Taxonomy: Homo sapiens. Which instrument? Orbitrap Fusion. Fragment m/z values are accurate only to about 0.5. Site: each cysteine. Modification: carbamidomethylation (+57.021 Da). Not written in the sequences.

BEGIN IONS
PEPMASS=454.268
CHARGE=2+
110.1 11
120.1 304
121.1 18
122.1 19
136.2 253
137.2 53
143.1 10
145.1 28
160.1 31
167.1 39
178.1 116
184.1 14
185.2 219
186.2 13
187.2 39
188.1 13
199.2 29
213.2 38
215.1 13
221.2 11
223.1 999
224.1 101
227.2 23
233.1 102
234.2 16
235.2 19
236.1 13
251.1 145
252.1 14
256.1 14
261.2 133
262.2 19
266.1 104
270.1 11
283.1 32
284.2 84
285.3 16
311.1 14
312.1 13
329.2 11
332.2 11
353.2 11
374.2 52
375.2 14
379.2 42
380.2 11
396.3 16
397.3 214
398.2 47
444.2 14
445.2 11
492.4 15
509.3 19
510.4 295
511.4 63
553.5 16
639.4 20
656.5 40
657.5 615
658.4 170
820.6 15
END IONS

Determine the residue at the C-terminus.
It is arginine (R).

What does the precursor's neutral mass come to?
From (m/z − 1.00728) × 2 we get 906.521 Da.

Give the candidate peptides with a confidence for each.
SYFLIVR[+10.0083]
Confidence in the match: 99%
Lower-ranked matches: -

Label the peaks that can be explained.
imm(F) (120.1); imm(Y) (136.2); y1-H2O (167.1); y1 (185.2); a2 (223.1); b2-H2O (233.1); b2 (251.1); y2-H2O (266.1); y2 (284.2); y3-H2O (379.2); y3 (397.3); b3 (398.2); y4 (510.4); y5-H2O (639.4); y5 (657.5); y5 13C (658.4)